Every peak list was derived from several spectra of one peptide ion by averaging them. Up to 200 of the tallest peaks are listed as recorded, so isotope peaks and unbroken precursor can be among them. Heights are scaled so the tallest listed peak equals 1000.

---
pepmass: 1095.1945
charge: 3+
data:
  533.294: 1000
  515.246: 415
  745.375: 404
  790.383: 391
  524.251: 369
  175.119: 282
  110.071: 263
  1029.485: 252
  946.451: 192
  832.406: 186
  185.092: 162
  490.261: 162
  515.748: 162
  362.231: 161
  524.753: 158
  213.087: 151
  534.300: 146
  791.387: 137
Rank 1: (+304.21)-GGNPDSNTLISDTTTVIC(+57.02)LDDYHSLDR
Confidence: good
Modifications: an iTRAQ 8-plex tag on the N-terminus and carbamidomethylation on C18
Molecular formula: C130[13C]7H219N38[15N]O52S
Explained intensity: 78%
Bonds covered: 8 of 26
Protein: Phosphoribulokinase, chloroplastic (At1g32060, P25697)
Position in protein: 83-109
Fragment matches:
* 110.071 = immonium H
* 175.119 = y1
* 185.092 = internal-PD-CO
* 213.087 = internal-PD
* 362.231 = b1
* 490.261 = y4
* 533.294 = b3
* 534.300 = b3 isotope
* 745.375 = b5
* 790.383 = y6
* 791.387 = y6 isotope
* 832.406 = b6
* 946.451 = b7
* 1029.485 = b8-H2O

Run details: The material is from Arabidopsis thaliana. The peptide ions were fragmented by HCD.